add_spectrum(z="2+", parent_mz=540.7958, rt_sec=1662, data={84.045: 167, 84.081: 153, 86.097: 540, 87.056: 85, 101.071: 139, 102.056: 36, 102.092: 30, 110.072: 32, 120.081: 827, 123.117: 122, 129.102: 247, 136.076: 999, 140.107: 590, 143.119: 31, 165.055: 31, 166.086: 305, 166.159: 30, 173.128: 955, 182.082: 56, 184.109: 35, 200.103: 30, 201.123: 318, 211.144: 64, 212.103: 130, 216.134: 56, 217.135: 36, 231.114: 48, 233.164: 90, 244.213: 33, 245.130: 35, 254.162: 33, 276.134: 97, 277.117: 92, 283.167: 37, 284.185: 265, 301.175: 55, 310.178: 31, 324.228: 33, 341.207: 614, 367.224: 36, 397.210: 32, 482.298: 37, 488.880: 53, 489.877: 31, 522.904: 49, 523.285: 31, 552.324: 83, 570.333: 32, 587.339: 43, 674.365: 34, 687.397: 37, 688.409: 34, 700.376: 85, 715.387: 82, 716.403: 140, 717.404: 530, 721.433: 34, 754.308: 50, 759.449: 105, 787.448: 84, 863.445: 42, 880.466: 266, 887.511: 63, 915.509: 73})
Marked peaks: 166.086 is y1 +F, 717.404 is y6, 880.466 is y7 +Y, 201.123 is b2 +SL, 674.365 is b6, 787.448 is b7 +I, 915.509 is b8 +Q, 276.134 is y2-H2O, 277.117 is y2-NH3, 700.376 is y6-NH3, 863.445 is y7-NH3, 173.128 is a2, 759.449 is a7, 887.511 is a8, 254.162 is int. PR, 552.324 is int. PRGIQ, 84.045 is immonium Q-NH3, 86.097 is immonium L/I, 101.071 is immonium Q, 120.081 is immonium F, 136.076 is immonium Y
Ranking:
#1 SLYPRGIQF, firm
Precursor error: +0.6 ppm
Intensity explained: 61%
Bonds covered: 5 of 8
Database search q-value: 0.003
Protein's organism: Homo sapiens
Neutral mass: 1079.577 Da
Stretches of unproven order: S1-L2, P4-G6

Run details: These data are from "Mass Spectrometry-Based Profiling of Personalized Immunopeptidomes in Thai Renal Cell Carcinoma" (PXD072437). Organism of origin: Homo sapiens. Experimental condition: material: kidney tumour tissue; clinical group: renal cell carcinoma; extract: HLA class I immunopeptides (W6/32 immunoprecipitation); fraction: 5. No protease digestion was performed before the peptides were measured. Measurements were performed with Q Exactive HF as the instrument.